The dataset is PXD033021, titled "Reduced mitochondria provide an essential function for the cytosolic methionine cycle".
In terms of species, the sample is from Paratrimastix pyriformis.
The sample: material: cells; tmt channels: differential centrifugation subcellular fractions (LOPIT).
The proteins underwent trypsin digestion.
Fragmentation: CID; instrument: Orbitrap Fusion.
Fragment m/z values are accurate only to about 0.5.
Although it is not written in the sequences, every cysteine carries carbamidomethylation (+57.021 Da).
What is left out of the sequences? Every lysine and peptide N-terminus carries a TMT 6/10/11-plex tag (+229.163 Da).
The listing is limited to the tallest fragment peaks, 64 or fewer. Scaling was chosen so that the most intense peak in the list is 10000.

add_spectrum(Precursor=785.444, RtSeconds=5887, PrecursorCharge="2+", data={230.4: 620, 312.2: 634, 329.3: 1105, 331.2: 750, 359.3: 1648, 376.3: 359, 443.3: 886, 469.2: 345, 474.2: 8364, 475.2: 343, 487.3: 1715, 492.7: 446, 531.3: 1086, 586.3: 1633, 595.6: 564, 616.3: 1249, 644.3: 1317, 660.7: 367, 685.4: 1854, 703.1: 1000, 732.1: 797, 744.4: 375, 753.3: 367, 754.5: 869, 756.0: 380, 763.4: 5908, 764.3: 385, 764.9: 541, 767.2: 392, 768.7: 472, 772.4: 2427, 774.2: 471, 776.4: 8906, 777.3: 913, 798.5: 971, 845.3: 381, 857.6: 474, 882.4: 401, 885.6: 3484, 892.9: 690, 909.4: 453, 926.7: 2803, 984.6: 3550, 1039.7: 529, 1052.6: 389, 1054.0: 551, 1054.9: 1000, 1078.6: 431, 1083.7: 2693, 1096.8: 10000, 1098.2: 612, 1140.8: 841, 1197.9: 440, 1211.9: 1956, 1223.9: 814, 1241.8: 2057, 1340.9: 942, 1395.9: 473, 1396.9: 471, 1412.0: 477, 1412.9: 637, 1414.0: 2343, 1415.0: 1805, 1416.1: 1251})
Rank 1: EDGIQIVVGTPGR
Posterior probability: 99%
Modifications: only the fixed ones; Calculated monoisotopic mass: 1568.8725 Da; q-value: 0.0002; From protein: RNA helicase (PAPYR_2619, A0ABQ8UPS0); Species: Paratrimastix pyriformis
Marked peaks: 312.2 = y3-NH3 | 329.3 = y3 | 331.2 = a1 | 359.3 = b1 | 469.2 = y5-H2O | 474.2 = b2 | 475.2 = b2 iso1 | 487.3 = y5 | 531.3 = b3 | 586.3 = y6 | 616.3 = a4 | 644.3 = b4 | 685.4 = y7 | 744.4 = a5 | 754.5 = b5-H2O | 772.4 = b5 | 776.4 = p-H2O^2 | 798.5 = y8 | 857.6 = a6 | 885.6 = b6 | 926.7 = y9 | 984.6 = b7 | 1039.7 = y10 | 1078.6 = y11-H2O | 1083.7 = b8 | 1096.8 = y11 | 1140.8 = b9 | 1223.9 = b10-H2O | 1241.8 = b10 | 1395.9 = b12 | 1396.9 = b12 iso1